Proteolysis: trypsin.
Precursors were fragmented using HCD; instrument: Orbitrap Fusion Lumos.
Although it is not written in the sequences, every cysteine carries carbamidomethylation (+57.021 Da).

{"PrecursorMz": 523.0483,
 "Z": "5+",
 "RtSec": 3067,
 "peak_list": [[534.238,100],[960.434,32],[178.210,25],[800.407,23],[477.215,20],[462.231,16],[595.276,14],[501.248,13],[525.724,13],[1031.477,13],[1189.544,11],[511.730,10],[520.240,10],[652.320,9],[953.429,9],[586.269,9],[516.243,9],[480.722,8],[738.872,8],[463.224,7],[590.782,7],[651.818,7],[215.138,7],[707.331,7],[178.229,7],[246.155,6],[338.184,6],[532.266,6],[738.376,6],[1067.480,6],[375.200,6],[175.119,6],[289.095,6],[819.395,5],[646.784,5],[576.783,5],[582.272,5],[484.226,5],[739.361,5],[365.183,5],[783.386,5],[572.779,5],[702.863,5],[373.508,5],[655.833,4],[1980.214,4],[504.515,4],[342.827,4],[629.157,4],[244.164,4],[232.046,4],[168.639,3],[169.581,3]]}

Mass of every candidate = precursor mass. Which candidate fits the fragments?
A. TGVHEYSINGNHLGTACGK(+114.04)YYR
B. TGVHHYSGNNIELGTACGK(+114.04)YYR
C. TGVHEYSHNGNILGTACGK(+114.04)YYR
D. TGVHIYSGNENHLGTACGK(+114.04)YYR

B (TGVHHYSGNNIELGTACGK(+114.04)YYR).

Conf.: 0.99
Ion assignments:
  175.119 y(1)
  289.095 internal-ACG
  338.184 y(2)
  477.215 b(9)++
  480.722 y(6)++
  484.226 y(3)-NH3
  501.248 y(3)
  516.243 y(7)++
  525.724 b(10)-NH3++
  532.266 b(5)
  534.238 b(10)++
  582.272 b(11)-NH3++
  586.269 y(9)-H2O++
  590.782 b(11)++
  595.276 y(9)++
  646.784 b(12)-NH3++
  651.818 y(10)++
  652.320 y(10)++ isotope
  707.331 y(11)-H2O++
  783.386 y(5)-NH3
  800.407 y(5)
  953.429 b(9)
  960.434 y(6)
  1031.477 y(7)
  1067.480 b(10)
  1189.544 y(9)